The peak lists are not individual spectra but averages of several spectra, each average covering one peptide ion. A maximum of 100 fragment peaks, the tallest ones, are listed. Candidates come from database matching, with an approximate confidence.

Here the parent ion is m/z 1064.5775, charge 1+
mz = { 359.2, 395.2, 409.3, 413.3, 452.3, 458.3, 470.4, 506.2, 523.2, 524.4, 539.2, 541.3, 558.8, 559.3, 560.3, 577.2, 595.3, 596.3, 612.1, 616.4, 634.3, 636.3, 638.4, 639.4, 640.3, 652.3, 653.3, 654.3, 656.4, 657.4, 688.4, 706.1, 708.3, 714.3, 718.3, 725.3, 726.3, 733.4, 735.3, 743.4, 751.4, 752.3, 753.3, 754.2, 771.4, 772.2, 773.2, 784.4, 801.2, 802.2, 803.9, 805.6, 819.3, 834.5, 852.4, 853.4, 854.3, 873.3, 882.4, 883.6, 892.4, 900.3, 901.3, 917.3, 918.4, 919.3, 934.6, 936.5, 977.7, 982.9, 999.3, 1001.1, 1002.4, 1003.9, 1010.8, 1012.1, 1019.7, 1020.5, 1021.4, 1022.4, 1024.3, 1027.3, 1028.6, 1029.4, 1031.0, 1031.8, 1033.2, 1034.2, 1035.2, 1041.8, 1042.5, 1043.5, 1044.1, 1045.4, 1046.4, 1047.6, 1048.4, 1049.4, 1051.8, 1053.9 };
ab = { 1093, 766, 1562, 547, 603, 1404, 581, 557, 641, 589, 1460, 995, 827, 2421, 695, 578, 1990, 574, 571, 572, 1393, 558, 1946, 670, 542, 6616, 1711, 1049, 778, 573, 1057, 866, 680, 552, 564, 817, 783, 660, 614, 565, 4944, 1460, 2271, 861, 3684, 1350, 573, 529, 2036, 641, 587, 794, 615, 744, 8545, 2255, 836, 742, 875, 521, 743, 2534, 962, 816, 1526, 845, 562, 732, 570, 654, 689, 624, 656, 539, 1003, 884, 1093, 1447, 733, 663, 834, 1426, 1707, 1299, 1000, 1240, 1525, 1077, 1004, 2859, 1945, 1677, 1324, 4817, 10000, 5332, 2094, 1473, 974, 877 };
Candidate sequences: {"LVTVGWDFK": 0.99}
Modified residues: none; Molecular formula: C52H77N11O13; Explained intensity: 31%; From protein: Guanine nucleotide-exchange factor SEC12 (Preb, Q9WTV0); Location: 210-218
Matched peaks: 409.3 = y3, 595.3 = y4, 596.3 = y4 iso1, 634.3 = y5-H2O, 638.4 = b6-H2O, 639.4 = b6-H2O iso1, 652.3 = y5, 653.3 = y5 iso1, 751.4 = y6, 752.3 = y6 iso1, 753.3 = b7-H2O, 754.2 = b7-H2O iso1, 771.4 = b7, 852.4 = y7, 853.4 = y7 iso1, 918.4 = b8, 919.3 = b8 iso1

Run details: The sample under study is from Rattus norvegicus. Fragmentation used: CID. Fragment m/z values are accurate only to about 0.5.